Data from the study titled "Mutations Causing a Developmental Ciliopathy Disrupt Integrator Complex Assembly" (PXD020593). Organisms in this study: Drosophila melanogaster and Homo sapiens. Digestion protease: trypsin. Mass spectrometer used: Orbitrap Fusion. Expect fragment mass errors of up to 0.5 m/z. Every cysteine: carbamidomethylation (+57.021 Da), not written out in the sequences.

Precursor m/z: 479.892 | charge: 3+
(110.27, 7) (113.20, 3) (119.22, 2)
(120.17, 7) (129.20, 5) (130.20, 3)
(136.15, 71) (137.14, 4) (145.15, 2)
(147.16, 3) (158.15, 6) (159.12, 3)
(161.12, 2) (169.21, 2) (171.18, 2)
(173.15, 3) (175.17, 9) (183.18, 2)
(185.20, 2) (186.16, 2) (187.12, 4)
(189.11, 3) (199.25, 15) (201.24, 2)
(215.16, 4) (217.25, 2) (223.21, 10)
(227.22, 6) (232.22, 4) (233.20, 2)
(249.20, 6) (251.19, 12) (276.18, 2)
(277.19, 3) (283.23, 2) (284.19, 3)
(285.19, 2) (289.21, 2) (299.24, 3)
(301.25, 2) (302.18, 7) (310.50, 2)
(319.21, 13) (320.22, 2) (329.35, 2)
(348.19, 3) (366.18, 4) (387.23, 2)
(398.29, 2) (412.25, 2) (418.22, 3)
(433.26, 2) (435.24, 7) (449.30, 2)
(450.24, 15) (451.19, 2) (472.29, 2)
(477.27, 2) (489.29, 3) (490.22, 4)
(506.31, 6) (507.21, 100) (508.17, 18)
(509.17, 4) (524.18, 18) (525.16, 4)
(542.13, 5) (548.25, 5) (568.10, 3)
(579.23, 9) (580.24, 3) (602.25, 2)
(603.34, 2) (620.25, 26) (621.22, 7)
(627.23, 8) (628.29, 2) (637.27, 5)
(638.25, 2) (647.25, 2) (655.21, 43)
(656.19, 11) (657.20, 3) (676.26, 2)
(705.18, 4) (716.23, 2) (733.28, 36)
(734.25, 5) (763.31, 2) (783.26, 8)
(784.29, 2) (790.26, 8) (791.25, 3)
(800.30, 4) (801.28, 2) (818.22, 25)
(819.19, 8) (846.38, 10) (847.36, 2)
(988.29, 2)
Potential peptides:
1. HIDTGMYLGMSGR | confident, 99%
Calculated mass: 1436.6541 Da; Bonds covered: 10 of 12; Measured neutral mass: 1436.654 Da; Residues whose order the peaks leave open: H1-I2, T4-G5
Ions assigned:
y1: 175.17
y2: 232.22
y3: 319.21
y4: 450.24
y5: 507.21
y6: 620.25
y7: 783.26
b2: 251.19
b3: 366.18
b5: 524.18
b6: 655.21
b7: 818.22
a2: 223.21
Imm-Y: 136.15
y4 isotope: 451.19
y5 isotope: 508.17
b5 isotope: 525.16
y6 isotope: 621.22
b6 isotope: 656.19
y7 isotope: 784.29
b7 isotope: 819.19